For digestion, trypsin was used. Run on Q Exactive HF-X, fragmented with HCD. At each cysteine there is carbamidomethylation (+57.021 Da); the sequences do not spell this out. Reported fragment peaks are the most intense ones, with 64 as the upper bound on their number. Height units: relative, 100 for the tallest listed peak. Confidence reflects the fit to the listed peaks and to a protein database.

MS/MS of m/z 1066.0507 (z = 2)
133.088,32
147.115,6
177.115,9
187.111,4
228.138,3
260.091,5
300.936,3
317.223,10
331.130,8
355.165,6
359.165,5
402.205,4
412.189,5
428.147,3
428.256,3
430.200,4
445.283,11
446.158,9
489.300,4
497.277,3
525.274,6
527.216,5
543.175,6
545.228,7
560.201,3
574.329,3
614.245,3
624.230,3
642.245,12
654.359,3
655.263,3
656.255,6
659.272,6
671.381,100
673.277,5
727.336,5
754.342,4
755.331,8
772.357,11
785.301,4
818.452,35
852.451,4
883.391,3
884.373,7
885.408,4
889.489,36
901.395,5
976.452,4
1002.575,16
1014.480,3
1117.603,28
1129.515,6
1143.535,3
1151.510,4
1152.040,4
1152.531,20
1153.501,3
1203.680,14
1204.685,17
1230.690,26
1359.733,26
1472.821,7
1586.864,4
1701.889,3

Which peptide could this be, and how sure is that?
VSGDADNLELDIAFPEQGIK - 99%

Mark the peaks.
147.12: y1
187.11: b2
228.14: int. NL
260.09: int. SGD
317.22: y3
331.13: int. SGDA
355.17: int. PEQ
359.17: b4
402.21: a5
412.19: b5-H2O
428.26: y4-NH3
430.20: b5
445.28: y4
525.27: int. PEQGI
527.22: b6-H2O
545.23: b6
574.33: y5
642.25: b7-NH3
654.36: y6-NH3
659.27: b7
671.38: y6
754.34: b8-H2O
755.33: b8-NH3
772.36: b8
818.45: y7
883.39: b9-H2O
884.37: b9-NH3
889.49: y8
901.40: b9
1002.58: y9
1014.48: b10
1117.60: y10
1129.52: b11
1230.69: y11
1359.73: y12
1472.82: y13
1586.86: y14
1701.89: y15

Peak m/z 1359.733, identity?
The ion y12 accounts for m/z 1359.733: the last 12 residues (ELDIAFPEQGIK), charge 1+.

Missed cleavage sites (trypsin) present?
No site was missed.